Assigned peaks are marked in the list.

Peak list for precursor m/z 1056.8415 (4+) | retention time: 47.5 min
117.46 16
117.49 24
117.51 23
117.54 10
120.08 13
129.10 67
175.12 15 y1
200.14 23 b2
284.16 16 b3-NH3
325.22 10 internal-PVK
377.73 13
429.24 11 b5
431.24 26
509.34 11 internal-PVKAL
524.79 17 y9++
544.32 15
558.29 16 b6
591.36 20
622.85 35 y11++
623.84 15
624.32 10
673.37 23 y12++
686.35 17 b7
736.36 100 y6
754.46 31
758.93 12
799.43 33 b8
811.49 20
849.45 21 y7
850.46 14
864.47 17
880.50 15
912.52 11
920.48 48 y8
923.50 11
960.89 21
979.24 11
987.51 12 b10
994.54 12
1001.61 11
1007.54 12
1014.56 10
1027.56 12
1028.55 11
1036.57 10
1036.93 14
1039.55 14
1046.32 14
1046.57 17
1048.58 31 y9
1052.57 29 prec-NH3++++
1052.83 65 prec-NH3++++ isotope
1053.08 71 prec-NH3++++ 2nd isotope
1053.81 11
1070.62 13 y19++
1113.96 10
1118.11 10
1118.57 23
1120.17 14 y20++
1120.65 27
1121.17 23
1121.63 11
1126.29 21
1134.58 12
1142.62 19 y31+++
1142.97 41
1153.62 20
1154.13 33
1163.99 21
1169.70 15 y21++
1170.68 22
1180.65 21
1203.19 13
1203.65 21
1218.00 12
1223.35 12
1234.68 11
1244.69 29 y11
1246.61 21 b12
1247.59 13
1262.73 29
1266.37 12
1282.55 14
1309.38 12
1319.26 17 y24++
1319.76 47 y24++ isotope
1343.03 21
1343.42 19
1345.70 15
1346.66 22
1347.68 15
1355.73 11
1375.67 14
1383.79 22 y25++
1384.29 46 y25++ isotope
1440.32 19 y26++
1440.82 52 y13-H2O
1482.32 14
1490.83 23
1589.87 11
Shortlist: {"AKTGAEQISTMQVLENGQVVLIRLEGITPVKALPYETAR": "good"}
Modified residues: none; Precursor mass error: +9.0 ppm; Backbone bonds with an ion: 20 of 38; Protein's organism: Akkermansia muciniphila; Observed mass: 4223.337 Da

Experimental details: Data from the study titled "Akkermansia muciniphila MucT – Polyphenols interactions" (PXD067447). The sample was taken from Akkermansia muciniphila ATCC BAA-835. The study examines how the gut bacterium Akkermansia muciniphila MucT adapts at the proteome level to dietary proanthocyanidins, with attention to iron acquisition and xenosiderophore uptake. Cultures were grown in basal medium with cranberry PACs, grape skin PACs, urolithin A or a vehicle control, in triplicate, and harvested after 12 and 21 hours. Sample details: strain: MucT (ATCC BAA-835); material: cells; medium: basal medium; treatment: vehicle control; time: 21 h. Digestion was done with trypsin. Spectra were acquired by HCD fragmentation; the instrument was Orbitrap Exploris 480.